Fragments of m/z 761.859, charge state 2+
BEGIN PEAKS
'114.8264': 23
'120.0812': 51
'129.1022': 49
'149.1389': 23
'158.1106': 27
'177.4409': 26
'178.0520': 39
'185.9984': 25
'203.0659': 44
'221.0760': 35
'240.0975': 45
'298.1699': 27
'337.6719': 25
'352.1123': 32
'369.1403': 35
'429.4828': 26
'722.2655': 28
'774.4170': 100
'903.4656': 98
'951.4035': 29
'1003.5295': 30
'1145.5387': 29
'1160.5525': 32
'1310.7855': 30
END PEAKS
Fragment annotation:
b7	774.42
b8	903.47
immonium F	120.08
y2-H2O	203.07
y2	221.08
b10	1160.55
ID: ASFLRAQEQEAADS
Certainty: 90%
PTMs: none
Observed mass: 1521.703 Da

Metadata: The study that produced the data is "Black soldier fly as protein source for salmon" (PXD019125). Source organism: Salmo salar. Experimental condition: material: skin mucus; time: 7 weeks of feeding. Enzymatic digestion was performed using trypsin. The spectra come from Q Exactive, and fragmentation was by HCD.